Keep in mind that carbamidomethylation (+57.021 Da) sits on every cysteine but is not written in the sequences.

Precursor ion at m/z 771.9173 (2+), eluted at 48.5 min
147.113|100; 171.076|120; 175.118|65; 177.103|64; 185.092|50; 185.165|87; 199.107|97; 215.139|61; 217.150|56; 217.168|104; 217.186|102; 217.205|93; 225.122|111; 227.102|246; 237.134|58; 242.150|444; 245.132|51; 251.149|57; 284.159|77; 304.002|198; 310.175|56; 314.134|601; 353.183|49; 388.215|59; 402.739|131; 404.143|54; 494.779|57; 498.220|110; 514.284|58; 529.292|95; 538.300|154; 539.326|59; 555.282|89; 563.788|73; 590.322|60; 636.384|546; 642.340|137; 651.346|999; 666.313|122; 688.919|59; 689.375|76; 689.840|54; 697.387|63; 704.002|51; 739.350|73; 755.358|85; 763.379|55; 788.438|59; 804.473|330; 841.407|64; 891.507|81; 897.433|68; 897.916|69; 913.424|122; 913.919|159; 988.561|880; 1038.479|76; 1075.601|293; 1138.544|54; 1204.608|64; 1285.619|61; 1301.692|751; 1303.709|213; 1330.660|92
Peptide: LQPESPSPAPPPGLR (0.99)
Calculated monoisotopic mass: 1541.8202 Da; Error: -0.1 ppm; Cleavages seen: 9 of 14; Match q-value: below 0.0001; Species: Bos taurus; Order not fixed by the main ion series: L1-Q2, P8-A9, P11-L14
Assigned peaks:
m/z 651.346: y13++
m/z 988.561: y10
m/z 1301.692: y13
m/z 314.134: int PES
m/z 636.384: y6
m/z 242.150: b2
m/z 804.473: y8
m/z 1075.601: y11
m/z 227.102: int PE
m/z 538.300: y11++
m/z 642.340: y13-H2O++
m/z 402.739: y8++
m/z 225.122: b2-NH3
m/z 498.220: int PESPS
m/z 199.107: int PE-CO
m/z 529.292: y11-H2O++
m/z 555.282: b5
m/z 891.507: y9
m/z 739.350: b7
m/z 175.118: y1
m/z 1204.608: y12
m/z 539.326: y5
m/z 494.779: y10++
m/z 185.092: int SP
m/z 353.183: int PSPA

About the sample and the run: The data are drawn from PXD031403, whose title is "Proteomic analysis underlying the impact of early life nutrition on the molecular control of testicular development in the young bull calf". Sampled organism(s): Bos taurus. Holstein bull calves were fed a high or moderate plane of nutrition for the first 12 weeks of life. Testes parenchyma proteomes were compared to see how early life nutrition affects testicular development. The sample: material: testes parenchyma. For digestion, trypsin was used. Instrument: Q Exactive (fragmentation by HCD).